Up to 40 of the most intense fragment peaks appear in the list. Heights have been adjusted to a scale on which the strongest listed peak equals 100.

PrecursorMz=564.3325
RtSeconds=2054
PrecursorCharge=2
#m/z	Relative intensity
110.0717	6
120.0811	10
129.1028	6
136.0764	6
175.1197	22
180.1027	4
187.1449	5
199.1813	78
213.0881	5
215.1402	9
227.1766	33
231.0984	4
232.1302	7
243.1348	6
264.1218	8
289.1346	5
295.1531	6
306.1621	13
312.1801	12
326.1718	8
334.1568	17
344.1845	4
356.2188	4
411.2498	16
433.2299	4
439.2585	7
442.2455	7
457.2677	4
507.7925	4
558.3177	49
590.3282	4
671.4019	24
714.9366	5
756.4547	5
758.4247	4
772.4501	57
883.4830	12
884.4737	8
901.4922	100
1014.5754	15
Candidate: LLETIFVHR (99%)
PTMs: none; Formula: C53H86N14O13; Theoretical neutral mass: 1126.6499 Da; Matched intensity: 86%; From protein: very-long-chain enoyl-CoA reductase (Sc2-RA, B6IDR5); Position in protein: 142-150; Protein's organism: Drosophila melanogaster
Assignments:
- y7, 901.4922
- a2, 199.1813
- y6, 772.4501
- y4, 558.3177
- b2, 227.1766
- y5, 671.4019
- y1, 175.1197
- y3, 411.2498
- y8, 1014.5754
- y7-18, 883.4830
- y2, 312.1801
- Imm-F, 120.0811
- internal TI, 215.1402
- y7-17, 884.4737
- internal LET-18, 326.1718
- b4-18, 439.2585
- y7-18^2, 442.2455
- y2-17, 295.1531
- internal LE, 243.1348
- Imm-H, 110.0717
- internal TI-28, 187.1449
- internal ET-18, 213.0881
- y8^2, 507.7925
- b4, 457.2677
- internal LET, 344.1845
- internal ET, 231.0984
- b3, 356.2188

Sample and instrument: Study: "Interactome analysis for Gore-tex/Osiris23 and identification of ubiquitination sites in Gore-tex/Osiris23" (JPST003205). organism=Drosophila melanogaster. The study asks how the ER protein Gore-tex/Osiris23 (Gox) drives nanopore formation in Drosophila olfactory hair cuticle through ER-phagy and endocytosis. Affinity purification mass spectrometry of tagged Gox expressed in S2 cells was used to find interacting proteins, and a PTM analysis mapped Gox ubiquitination sites. Recorded for this sample: strain: Schneider 2 (S2) cells; material: cultured cells; medium: Sf-900II serum-free medium. enzyme=trypsin.